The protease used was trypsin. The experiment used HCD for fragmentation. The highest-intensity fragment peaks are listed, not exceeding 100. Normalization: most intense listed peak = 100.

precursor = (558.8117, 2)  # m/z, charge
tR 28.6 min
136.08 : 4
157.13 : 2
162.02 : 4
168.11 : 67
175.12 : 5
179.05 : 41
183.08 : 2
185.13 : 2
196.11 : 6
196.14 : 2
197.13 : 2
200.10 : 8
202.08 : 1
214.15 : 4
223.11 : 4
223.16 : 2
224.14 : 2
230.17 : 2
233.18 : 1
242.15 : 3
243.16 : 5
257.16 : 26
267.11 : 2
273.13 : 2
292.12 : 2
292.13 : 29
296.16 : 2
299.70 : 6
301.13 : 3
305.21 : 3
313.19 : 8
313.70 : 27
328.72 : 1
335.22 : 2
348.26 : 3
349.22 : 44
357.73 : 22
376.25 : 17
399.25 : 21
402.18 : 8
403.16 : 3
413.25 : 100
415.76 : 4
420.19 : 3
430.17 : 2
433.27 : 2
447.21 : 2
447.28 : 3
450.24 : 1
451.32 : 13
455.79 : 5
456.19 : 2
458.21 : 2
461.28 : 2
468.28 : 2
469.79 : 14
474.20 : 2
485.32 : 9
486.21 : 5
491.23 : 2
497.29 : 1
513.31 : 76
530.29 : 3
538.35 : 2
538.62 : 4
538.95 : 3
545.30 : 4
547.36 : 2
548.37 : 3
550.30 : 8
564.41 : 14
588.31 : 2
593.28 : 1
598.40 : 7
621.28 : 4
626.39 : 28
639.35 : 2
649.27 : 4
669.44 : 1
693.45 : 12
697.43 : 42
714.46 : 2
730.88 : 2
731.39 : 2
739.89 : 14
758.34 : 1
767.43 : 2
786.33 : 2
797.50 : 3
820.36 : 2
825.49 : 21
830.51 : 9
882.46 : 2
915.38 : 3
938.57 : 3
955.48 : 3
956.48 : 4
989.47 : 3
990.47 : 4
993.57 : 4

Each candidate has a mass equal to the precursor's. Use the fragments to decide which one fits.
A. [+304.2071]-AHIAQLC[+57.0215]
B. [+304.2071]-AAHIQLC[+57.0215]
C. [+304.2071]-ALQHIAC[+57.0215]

Selected: A, [+304.2071]-AHIAQLC[+57.0215]. Matches among the b and y ions: 13 for A, 10 for B and 4 for C.

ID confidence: secure, 98%
Interpreted peaks:
413.25 → b5^2
513.31 → b2
349.22 → b4^2
697.43 → b4
179.05 → y1
292.13 → y2
626.39 → b3
825.49 → b5
376.25 → b1
469.79 → b6^2
485.32 → a2
313.19 → int. IAQ
200.10 → int. AQ
402.18 → y3-H2O
550.30 → p-NH3^2
598.40 → a3
214.15 → int. QL-CO
242.15 → int. QL
403.16 → y3-NH3
420.19 → y3
348.26 → a1
797.50 → a5
305.21 → cleaved tag
938.57 → b6
461.28 → b6-NH3^2
185.13 → int. IA
491.23 → y4
474.20 → y4-NH3
157.13 → int. IA-CO
669.44 → a4
450.24 → int. HIAQ